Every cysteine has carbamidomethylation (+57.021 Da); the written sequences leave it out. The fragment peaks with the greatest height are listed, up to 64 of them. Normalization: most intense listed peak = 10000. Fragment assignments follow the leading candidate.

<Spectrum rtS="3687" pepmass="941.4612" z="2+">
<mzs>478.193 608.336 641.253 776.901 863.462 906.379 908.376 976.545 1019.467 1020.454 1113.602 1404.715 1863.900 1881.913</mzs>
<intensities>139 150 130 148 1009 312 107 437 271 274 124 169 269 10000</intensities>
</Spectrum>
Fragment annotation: 1881.913: precursor, 863.462: y8, 976.545: y9, 906.379: b8, 1019.467: b9, 1404.715: y12, 608.336: y5, 478.193: b5, 641.253: b6, 1113.602: y10
Peptide: GASDFYQHIPASYLNAK
How sure: fairly confident
Elemental formula: C86H124N22O26 | Calculated mass: 1880.9057 Da | Precursor error: +1.1 ppm | Matched intensity: 94% | Bonds covered: 6 of 16 | Protein match: Peptidase family M28 (SAMN05444388_102191, A0A1M5IP66) | Protein positions: 86-102 | Order not shown by the fragments: G1-F5, P10-S12, Y13-K17

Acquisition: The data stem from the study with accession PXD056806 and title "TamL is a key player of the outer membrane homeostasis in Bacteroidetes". The sample was taken from Flavobacterium johnsoniae. Conditions of this sample: medium: CYE medium. For digestion, trypsin was used. Mass spectrometer: timsTOF Pro.